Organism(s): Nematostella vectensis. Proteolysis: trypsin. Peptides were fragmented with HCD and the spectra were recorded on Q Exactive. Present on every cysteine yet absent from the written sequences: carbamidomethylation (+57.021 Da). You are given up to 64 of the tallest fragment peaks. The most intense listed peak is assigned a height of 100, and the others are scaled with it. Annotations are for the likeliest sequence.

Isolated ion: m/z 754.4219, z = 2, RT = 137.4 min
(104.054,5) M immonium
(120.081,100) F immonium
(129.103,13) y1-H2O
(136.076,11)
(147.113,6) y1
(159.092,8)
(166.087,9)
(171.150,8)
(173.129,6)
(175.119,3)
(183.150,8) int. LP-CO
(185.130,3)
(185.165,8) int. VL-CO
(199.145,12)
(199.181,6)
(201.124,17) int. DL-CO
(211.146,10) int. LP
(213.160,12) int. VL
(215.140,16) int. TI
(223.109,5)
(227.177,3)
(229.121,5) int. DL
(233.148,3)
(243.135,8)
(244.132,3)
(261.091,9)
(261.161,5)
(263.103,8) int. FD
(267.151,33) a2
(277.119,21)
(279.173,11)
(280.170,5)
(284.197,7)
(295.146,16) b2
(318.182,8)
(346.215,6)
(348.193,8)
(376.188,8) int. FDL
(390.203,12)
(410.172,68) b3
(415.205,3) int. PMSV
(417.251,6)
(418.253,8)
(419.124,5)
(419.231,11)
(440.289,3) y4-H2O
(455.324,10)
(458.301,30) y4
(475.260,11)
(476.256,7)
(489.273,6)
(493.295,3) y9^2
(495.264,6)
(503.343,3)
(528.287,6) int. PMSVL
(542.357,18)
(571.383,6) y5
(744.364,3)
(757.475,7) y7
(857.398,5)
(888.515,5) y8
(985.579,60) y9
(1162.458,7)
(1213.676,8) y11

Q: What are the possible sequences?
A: {"FFDLPMSVLPTIK": "very strong"}

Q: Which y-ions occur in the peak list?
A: y1, y4, y5, y7, y8, y9 and y11.

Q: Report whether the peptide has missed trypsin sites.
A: No missed cleavages.